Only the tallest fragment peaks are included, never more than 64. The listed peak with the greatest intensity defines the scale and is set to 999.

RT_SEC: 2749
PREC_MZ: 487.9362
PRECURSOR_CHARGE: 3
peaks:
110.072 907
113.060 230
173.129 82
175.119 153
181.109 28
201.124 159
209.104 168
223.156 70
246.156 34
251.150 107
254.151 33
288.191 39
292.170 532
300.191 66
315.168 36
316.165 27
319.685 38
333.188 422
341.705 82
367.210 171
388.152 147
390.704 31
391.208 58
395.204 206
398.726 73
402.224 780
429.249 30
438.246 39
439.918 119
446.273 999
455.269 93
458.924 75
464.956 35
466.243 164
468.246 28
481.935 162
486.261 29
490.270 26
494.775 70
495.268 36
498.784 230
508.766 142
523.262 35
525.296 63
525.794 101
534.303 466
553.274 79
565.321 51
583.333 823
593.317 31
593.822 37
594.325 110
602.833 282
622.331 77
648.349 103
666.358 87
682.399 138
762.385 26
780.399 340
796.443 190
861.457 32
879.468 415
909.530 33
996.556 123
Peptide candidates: {"SGLHASINVHLSAR": 0.99}
PTMs: none
Chemical formula: C62H104N22O19
Calculated monoisotopic mass: 1460.7848 Da
Mass error: +1.3 ppm
Protein's organism: Homo sapiens
Ion assignments: {"H immonium": 110.072, "internal-SI-CO": 173.129, "y1+": 175.119, "internal-HA-CO": 181.109, "internal-SI": 201.124, "internal-HA": 209.104, "internal-LH-CO": 223.156, "y2+": 246.156, "internal-LH": 251.150, "y5++": 292.170, "internal-SIN": 315.168, "y3-NH3+": 316.165, "y3+": 333.188, "y6++": 341.705, "a4+": 367.210, "b8++": 390.704, "b4+": 395.204, "y7++": 398.726, "y11+++": 402.224, "y4-NH3+": 429.249, "a5+": 438.246, "y12+++": 439.918, "y4+": 446.273, "y8++": 455.269, "y13+++": 458.924, "b5+": 466.243, "p-H2O+++": 481.935, "y9-NH3++": 490.270, "y9++": 498.784, "b10++": 508.766, "y10-H2O++": 525.296, "y10-NH3++": 525.794, "y10++": 534.303, "b6+": 553.274, "y5-H2O+": 565.321, "y5+": 583.333, "y11-H2O++": 593.822, "y11++": 602.833, "b7-H2O+": 648.349, "b7+": 666.358, "y6+": 682.399, "b8-H2O+": 762.385, "b8+": 780.399, "y7+": 796.443, "b9-H2O+": 861.457, "b9+": 879.468, "y8+": 909.530, "y9+": 996.556}

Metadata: The origin of the sample is Homo sapiens. Acquired with HCD fragmentation.